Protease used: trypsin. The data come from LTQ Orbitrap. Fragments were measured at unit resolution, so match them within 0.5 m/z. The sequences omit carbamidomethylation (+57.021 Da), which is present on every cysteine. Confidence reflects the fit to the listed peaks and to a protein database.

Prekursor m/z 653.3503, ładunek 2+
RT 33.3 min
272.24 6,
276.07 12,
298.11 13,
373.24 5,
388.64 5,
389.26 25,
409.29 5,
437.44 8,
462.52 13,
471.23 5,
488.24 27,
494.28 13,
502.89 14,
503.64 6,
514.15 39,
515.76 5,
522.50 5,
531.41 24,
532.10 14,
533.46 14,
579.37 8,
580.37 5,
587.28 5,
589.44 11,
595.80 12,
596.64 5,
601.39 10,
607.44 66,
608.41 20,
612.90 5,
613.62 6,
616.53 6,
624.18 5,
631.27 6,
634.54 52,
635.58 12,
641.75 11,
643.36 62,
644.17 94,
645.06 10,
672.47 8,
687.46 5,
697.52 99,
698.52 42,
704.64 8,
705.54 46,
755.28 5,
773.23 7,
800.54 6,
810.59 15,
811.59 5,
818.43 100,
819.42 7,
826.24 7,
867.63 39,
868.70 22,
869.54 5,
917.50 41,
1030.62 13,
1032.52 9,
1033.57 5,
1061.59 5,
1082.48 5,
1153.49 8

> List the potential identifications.
DCLVLATATHAK[+6.0201] (0.99)

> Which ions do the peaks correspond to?
462.52 -> y4, 533.46 -> y5, 634.54 -> y6, 705.54 -> y7, 818.43 -> y8, 917.50 -> y9, 1030.62 -> y10, 595.80 -> y11(2+), 276.07 -> b2, 389.26 -> b3, 488.24 -> b4, 601.39 -> b5, 672.47 -> b6, 1082.48 -> b10, 1153.49 -> b11, 616.53 -> y6-H2O, 687.46 -> y7-H2O, 800.54 -> y8-H2O, 644.17 -> precursor-H2O(2+), 635.58 -> y6+i, 819.42 -> y8+i

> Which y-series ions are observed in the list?
y4, y5, y6, y7, y8, y9, y10 and y11.

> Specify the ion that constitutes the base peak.
m/z 818.43: y8, the last 8 residues (LATATHAK), charge 1+.

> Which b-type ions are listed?
b2, b3, b4, b5, b6, b10 and b11.